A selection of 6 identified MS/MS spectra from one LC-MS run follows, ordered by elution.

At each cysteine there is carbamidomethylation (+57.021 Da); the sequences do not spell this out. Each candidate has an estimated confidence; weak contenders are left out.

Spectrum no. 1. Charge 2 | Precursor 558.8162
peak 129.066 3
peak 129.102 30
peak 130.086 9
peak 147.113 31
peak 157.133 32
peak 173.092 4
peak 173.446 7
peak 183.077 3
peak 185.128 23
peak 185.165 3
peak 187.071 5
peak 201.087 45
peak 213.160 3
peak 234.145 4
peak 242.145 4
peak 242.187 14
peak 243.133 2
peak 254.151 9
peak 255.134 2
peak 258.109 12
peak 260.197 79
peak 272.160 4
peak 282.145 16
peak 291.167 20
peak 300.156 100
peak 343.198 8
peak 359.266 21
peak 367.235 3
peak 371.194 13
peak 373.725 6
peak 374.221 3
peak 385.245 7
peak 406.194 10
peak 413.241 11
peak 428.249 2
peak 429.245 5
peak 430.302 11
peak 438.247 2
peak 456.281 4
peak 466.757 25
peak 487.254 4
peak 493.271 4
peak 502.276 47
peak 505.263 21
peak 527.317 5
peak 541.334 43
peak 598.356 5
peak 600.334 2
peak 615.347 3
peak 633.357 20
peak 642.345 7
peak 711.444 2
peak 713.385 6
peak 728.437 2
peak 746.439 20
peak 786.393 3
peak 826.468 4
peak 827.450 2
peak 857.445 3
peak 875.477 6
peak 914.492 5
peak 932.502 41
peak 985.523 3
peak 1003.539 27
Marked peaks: y1 (147.113) | y2 (234.145) | y3 (291.167) | y4 (406.194) | y5 (505.263) | y6 (633.357) | y7 (746.439) | y7 2+ (373.725) | y8 (875.477) | y8 2+ (438.247) | y9 (932.502) | y9 2+ (466.757) | y10 (1003.539) | y10 2+ (502.276) | b2 (185.128) | b3 (242.145) | b4 (371.194) | b7 (711.444) | b8 (826.468) | y1-H2O (129.102) | y1-NH3 (130.086) | y5-H2O (487.254) | y6-H2O (615.347) | y7-H2O (728.437) | y8-H2O 2+ (429.245) | y9-H2O (914.492) | y10-H2O (985.523) | y10-H2O 2+ (493.271) | a2 (157.133) | a4 (343.198) | int. AG (129.066) | int. GE (187.071) | int. LK (242.187) | int. EL (243.133) | int. AGE (258.109) | int. GEL-H2O (282.145) | int. GEL (300.156) | int. GELK (428.249) | int. LKVD (456.281)
Likeliest peptide: IAGELKVDGSK, probability 99%
Mass error: -0.7 ppm
Source protein: UDP-N-acetylglucosamine 1-carboxyvinyltransferase (murA, Q8RIQ1)

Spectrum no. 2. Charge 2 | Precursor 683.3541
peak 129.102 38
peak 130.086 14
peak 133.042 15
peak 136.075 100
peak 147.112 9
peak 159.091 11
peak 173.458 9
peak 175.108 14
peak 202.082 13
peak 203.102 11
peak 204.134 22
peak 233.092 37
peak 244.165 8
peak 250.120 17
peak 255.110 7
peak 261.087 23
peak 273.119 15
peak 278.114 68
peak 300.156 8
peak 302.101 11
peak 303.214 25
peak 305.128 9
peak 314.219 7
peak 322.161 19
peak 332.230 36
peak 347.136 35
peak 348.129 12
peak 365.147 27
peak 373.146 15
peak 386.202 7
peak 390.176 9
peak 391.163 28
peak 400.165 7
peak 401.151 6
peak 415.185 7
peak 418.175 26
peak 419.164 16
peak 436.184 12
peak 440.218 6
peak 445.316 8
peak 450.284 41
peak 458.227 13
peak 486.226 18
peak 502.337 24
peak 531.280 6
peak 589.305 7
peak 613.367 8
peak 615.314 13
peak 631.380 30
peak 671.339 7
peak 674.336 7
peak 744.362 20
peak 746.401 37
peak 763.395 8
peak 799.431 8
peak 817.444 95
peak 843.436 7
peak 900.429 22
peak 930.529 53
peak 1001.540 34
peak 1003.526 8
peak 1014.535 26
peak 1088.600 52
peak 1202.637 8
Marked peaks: y1 (147.112) | y2 (204.134) | y3 (332.230) | y4 (445.316) | y5 (502.337) | y6 (631.380) | y7 (746.401) | y8 (817.444) | y9 (930.529) | y11 (1088.600) | y12 (1202.637) | b2 (278.114) | b3 (365.147) | b4 (436.184) | y1-H2O (129.102) | y1-NH3 (130.086) | y3-H2O (314.219) | y6-H2O (613.367) | y8-H2O (799.431) | b2-NH3 (261.087) | b3-H2O (347.136) | b4-H2O (418.175) | a2 (250.120) | int. NS (202.082) | int. NSA-H2O (255.110) | int. NSA (273.119) | int. IAD (300.156) | int. DEG (302.101) | int. NSAI (386.202) | int. DEGL (415.185) | immonium Y (136.075)
Likeliest peptide: YNSAIADEGLKGK, probability 99%
Mass error: +0.0 ppm

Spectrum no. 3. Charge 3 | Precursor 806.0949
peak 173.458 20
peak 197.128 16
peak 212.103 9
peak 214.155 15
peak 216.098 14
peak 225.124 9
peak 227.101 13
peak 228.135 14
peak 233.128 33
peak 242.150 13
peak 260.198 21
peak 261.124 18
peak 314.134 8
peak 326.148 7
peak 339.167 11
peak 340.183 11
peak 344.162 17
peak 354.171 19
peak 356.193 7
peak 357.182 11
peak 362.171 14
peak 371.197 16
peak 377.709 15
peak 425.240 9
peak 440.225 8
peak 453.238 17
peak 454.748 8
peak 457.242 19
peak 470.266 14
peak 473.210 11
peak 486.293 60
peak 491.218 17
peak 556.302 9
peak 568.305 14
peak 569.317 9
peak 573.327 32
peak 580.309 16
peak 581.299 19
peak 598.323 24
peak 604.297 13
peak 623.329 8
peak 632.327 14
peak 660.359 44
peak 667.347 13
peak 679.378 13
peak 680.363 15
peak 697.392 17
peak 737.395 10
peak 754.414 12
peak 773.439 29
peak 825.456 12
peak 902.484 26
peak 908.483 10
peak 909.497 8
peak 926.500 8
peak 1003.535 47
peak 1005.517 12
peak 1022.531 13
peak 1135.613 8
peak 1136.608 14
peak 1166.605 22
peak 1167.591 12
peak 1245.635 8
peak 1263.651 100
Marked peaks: y2 (260.198) | y4 (486.293) | y5 (573.327) | y6 (660.359) | y7 (773.439) | y8 (902.484) | y9 (1003.535) | y10 (1166.605) | y11 (1263.651) | y11 2+ (632.327) | b2 (242.150) | b3 (371.197) | b4 (470.266) | b5 (598.323) | b6 (697.392) | b7 (754.414) | b8 (825.456) | b9 (926.500) | y5-NH3 (556.302) | y11-H2O (1245.635) | y11-H2O 2+ (623.329) | b2-NH3 (225.124) | b3-NH3 (354.171) | b4-NH3 (453.238) | b5-H2O (580.309) | b5-NH3 (581.299) | b6-H2O (679.378) | b6-NH3 (680.363) | b7-NH3 (737.395) | b9-H2O (908.483) | b10-H2O (1022.531) | b11-H2O (1135.613) | b11-NH3 (1136.608) | a2 (214.155) | int. TN (216.098) | int. VQ (228.135) | int. PY-CO (233.128) | int. PY (261.124) | int. SPE (314.134) | int. PYT-H2O (344.162) | int. QVGA (356.193) | int. PYT (362.171) | int. PYTE (491.218) | int. PYTEI (604.297)
Likeliest peptide: QIEVQVGATNLPYTEISSPEIK, probability 99%
Mass error: +3.9 ppm
Source protein: Efflux transporter, RND family, MFP subunit (HMPREF0397_1743, D5REV8)

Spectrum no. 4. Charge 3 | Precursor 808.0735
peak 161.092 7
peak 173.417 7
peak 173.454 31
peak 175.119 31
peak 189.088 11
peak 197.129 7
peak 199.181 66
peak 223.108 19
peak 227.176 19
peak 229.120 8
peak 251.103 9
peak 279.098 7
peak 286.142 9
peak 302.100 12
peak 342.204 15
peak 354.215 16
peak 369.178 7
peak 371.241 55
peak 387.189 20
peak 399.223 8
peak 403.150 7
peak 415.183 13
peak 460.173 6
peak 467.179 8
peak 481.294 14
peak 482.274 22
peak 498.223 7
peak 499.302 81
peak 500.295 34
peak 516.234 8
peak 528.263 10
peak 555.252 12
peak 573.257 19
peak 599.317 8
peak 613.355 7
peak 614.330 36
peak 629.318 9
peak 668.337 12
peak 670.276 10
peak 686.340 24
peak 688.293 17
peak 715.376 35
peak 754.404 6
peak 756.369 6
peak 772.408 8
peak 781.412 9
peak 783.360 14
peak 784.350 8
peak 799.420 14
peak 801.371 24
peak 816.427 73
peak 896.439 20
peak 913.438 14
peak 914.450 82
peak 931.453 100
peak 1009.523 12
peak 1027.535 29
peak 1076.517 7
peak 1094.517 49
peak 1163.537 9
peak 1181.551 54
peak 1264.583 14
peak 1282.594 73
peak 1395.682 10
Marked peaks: y1 (175.119) | y3 (371.241) | y4 (499.302) | y5 (614.330) | y6 (715.376) | y7 (816.427) | y8 (931.453) | y9 (1094.517) | y10 (1181.551) | y11 (1282.594) | y12 (1395.682) | b2 (227.176) | b3 (342.204) | b4 (399.223) | b5 (528.263) | b6 (629.318) | b7 (686.340) | b8 (799.420) | b9 (914.450) | b10 (1027.535) | y3-NH3 (354.215) | y4-NH3 (482.274) | y8-H2O (913.438) | y9-H2O (1076.517) | y10-H2O (1163.537) | y11-H2O (1264.583) | b8-H2O (781.412) | b9-H2O (896.439) | b10-H2O (1009.523) | a2 (199.181) | int. TS-CO (161.092) | int. TS (189.088) | int. PV (197.129) | int. SY-CO (223.108) | int. ID (229.120) | int. SY (251.103) | int. YD (279.098) | int. IDG (286.142) | int. DGE (302.100) | int. TGID (387.189) | int. DGET (403.150) | int. IDGE (415.183) | int. TSYD (467.179)
Likeliest peptide: LIDGETGIDLITSYDTTDQPVR, probability 99%
Mass error: +3.1 ppm
Source protein: 3-oxoacyl-[acyl-carrier-protein] synthase 2 (fabF, D5RC74)

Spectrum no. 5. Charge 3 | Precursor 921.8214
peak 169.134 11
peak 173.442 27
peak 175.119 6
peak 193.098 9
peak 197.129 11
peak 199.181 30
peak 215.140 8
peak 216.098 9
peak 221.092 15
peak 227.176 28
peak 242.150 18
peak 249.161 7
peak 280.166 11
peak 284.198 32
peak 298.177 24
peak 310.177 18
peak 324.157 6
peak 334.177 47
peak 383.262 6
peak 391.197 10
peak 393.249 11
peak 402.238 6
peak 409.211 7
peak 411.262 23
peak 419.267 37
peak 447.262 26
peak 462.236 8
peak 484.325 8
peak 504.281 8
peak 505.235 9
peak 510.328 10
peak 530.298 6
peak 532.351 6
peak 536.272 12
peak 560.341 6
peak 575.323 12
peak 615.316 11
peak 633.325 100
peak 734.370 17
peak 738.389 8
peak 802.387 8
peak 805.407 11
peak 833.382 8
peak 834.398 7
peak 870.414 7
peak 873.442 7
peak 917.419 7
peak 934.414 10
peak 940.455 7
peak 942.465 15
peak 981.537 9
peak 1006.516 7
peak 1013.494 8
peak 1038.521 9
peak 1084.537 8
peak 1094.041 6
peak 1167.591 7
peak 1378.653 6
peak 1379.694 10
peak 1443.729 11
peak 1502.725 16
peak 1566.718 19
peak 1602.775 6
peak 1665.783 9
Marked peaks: y2 (310.177) | y4 (536.272) | y5 (633.325) | y6 (734.370) | y7 (805.407) | y8 (942.465) | y9 (1013.494) | y10 (1084.537) | y12 (1378.653) | y14 (1566.718) | y15 (1665.783) | y17 2+ (940.455) | y19 2+ (1038.521) | b2 (227.176) | b3 (284.198) | b4 (447.262) | b5 (560.341) | y5-H2O (615.316) | y14-CH4SO (1502.725) | y20-NH3 2+ (1094.041) | a2 (199.181) | a4 (419.267) | a5 (532.351) | int. PV-CO (169.134) | int. GY-CO (193.098) | int. PV (197.129) | int. TL (215.140) | int. GY (221.092) | int. LQ (242.150) | int. PVT-H2O (280.166) | int. PVT (298.177) | int. PPE (324.157) | int. LGY (334.177) | int. PVTL (411.262) | int. GYLQ (462.236) | int. PVTLV (510.328)
Likeliest peptide: ILGYLQPVTLVSTFM(+15.99)AAHATPPEYK, probability 99%
Mass error: +2.5 ppm
Source protein: Imidazolonepropionase (hutI, Q8RFG1)

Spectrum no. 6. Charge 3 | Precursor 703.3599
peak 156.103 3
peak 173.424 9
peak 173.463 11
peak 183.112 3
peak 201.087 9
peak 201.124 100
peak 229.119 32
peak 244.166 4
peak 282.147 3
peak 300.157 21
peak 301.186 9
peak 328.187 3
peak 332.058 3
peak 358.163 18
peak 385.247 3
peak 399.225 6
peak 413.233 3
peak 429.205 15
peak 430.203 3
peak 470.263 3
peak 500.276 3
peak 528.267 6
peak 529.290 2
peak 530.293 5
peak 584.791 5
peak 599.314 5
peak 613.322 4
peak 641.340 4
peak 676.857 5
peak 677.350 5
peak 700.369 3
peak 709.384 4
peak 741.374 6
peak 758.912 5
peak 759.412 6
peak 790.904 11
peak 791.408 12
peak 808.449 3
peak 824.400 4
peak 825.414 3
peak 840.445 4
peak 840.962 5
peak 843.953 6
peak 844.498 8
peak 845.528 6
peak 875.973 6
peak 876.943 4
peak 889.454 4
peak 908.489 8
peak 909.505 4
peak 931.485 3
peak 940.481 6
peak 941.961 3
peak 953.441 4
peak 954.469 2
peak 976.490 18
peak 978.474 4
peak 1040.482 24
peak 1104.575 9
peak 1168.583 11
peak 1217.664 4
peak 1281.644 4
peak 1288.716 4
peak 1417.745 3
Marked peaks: y2 (244.166) | y3 (301.186) | y5 (530.293) | y7 (824.400) | y8 (953.441) | y9 (1040.482) | y10 (1168.583) | y10 2+ (584.791) | y11 (1281.644) | y11 2+ (641.340) | y12 2+ (676.857) | y13 2+ (741.374) | y14 2+ (790.904) | y15 2+ (840.445) | y16 2+ (875.973) | b2 (229.119) | b3 (358.163) | b4 (429.205) | b5 (528.267) | b9 (940.481) | y10-CH4SO (1104.575) | y11-CH4SO (1217.664) | y13-CH4SO (1417.745) | y14-CH4SO 2+ (758.912) | y17-H2O 2+ (931.485) | a2 (201.124) | a5 (500.276) | int. EA (201.087) | int. EAV-H2O (282.147) | int. EAV (300.157) | int. VVE (328.187) | int. EAVV (399.225) | y14-CH4SO 2+ iso1 (759.412) | y14 2+ iso1 (791.408)
Likeliest peptide: DIEAVVEALKSEFM(+15.99)TQGPK, probability 99%
Mass error: +3.4 ppm
Source protein: UDP-4-keto-6-deoxy-N-acetylglucosamine 4-aminotransferase (pseC, D5RFF7)

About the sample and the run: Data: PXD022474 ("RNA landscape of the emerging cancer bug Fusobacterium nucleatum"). Origin (species): Fusobacterium nucleatum subsp. nucleatum ATCC 23726. Sample conditions: strain: ATCC 23726. Enzyme: trypsin. How were the spectra acquired? On Orbitrap Fusion, using HCD.